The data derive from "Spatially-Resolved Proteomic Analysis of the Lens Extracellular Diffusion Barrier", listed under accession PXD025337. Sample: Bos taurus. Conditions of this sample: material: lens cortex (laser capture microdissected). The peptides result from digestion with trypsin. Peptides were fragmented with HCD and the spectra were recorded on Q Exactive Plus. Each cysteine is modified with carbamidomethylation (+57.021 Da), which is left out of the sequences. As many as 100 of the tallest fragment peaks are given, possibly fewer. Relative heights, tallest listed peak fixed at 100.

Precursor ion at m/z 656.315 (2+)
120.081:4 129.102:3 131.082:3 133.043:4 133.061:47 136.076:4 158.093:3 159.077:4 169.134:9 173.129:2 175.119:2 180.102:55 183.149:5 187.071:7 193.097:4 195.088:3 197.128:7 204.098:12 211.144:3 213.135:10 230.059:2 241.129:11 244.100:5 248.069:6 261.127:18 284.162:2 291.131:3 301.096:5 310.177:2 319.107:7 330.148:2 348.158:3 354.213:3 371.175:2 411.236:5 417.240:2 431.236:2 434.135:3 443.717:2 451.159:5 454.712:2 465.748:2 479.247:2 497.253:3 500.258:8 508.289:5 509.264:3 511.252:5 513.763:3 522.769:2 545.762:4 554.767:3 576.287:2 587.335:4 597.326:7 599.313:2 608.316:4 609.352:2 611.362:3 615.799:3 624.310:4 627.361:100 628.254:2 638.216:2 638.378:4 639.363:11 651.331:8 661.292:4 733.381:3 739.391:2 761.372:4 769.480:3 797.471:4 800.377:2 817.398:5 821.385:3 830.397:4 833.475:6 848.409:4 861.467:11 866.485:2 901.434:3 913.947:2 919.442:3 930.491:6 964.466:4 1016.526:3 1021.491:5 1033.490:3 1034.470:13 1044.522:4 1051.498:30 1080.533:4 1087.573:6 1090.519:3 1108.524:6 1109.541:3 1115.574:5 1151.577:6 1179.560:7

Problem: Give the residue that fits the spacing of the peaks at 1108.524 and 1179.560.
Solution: Gap of 71.036 observed, consistent with residue mass 71.037 for alanine (A).

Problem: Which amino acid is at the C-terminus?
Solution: Asparagine [N].

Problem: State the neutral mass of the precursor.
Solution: That works out to 1310.615 Da: (m/z − 1.00728) × 2.

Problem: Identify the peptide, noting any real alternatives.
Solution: LM(ox)SFRPICSAN, probability 99%

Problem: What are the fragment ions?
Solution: y1 133.06, y2 204.10, y3 291.13, y4 451.16, y6 661.29, y7 817.40, y8 964.47, y9 1051.50, b2 261.13, b3 348.16, b5 651.33, b7 861.47, b7++ 431.24, b8 1021.49, b8++ 511.25, b9 1108.52, b9++ 554.77, b10 1179.56, y2-NH3 187.07, y4-NH3 434.14, y7-NH3 800.38, y9-H2O 1033.49, y9-NH3 1034.47, b2-CH4SO 197.13, b3-CH4SO 284.16, b3-H2O 330.15, b7-CH4SO 797.47, b9-CH4SO 1044.52, b9-H2O 1090.52, b9-H2O++ 545.76, a7 833.48, a9 1080.53, a10 1151.58, prec-CH4SO++ 624.31, int(CSA-H2O) 301.10, int(CSA) 319.11, int(PIC) 371.18, imm F 120.08, imm C(cam) 133.04

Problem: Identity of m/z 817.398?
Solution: The signal at m/z 817.398 corresponds to y7, namely the last 7 residues (RPICSAN), charge 1+.

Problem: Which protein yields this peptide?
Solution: Beta-crystallin A3 (CRYBA1, P11843), residues 110 to 120.

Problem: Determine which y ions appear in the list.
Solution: y1, y2, y3, y4, y6, y7, y8 and y9.